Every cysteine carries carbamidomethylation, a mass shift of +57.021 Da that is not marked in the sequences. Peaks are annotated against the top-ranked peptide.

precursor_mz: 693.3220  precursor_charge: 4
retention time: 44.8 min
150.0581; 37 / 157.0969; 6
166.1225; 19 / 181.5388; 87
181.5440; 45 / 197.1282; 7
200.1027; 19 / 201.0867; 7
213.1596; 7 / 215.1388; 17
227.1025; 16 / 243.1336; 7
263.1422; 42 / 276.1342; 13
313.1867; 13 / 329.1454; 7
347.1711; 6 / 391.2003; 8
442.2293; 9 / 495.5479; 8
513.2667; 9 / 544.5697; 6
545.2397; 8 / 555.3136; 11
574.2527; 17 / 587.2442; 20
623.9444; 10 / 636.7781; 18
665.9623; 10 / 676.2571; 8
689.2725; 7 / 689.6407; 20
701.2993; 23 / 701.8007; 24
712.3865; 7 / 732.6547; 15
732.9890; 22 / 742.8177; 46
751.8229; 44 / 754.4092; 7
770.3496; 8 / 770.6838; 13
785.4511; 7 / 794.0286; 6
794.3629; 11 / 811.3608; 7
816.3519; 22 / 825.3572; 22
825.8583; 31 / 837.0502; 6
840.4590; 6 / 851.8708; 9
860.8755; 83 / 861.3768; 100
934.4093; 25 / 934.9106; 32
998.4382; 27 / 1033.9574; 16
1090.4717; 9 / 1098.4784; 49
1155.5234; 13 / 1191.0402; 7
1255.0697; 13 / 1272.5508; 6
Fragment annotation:
y1 +M	150.06
y2 +L	263.14
y3 +Q	391.20
b2 +PE	227.10
b10(2+)	587.24
b11 +V	1272.55
b11(2+)	636.78
b12(2+) +E	701.30
b13(2+) +T	751.82
b14(2+) +F	825.36
b15(2+) +A	860.88
b15(3+)	574.25
b16(2+) +F	934.41
b17(2+) +Q	998.44
b17(3+)	665.96
b18(2+) +A	1033.96
b18(3+)	689.64
b19(2+) +E	1098.48
b19(3+)	732.65
b20(3+) +I	770.35
b21(3+) +A	794.03
b13-18(2+)	742.82
b14-18(2+)	816.35
b15-18(2+)	851.87
int QA	200.10
int AE	201.09
int EI-28	215.14
int EI	243.13
int FQ	276.13
int IAQ	313.19
int QAE	329.15
int AFQ	347.17
int QAEI	442.23
b12(2+)+i	701.80
b19(3+)+i	732.99
b20(3+)+i	770.68
b21(3+)+i	794.36
b14(2+)+i	825.86
b15(2+)+i	861.38
b16(2+)+i	934.91
Leading candidate: PEEVHHGEEEVETFAFQAEIAQLM
Match confidence: confident, 99%
Other candidates: n/a
Molecular formula: C122H180N30O42S; Monoisotopic mass: 2769.2592 Da; Share of listed intensity explained: 74%; Cleavages seen: 15 of 23; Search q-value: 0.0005; Protein's organism: Homo sapiens; Residues the ladder does not order: P1-E2, E3-E10

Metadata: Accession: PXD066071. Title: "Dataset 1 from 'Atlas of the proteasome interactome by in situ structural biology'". Taxonomy: Homo sapiens. In situ photo-crosslinking (SDA, UV) of HCT116 cells with a tagged proteasome subunit, followed by pull-down and crosslinking mass spectrometry to map proteasome interactions. These runs are size-exclusion fractions of enriched crosslinked peptides from the 26S proteasome, measured with a BoxCar method. The protease here was trypsin. Acquisition instrument: Orbitrap Eclipse.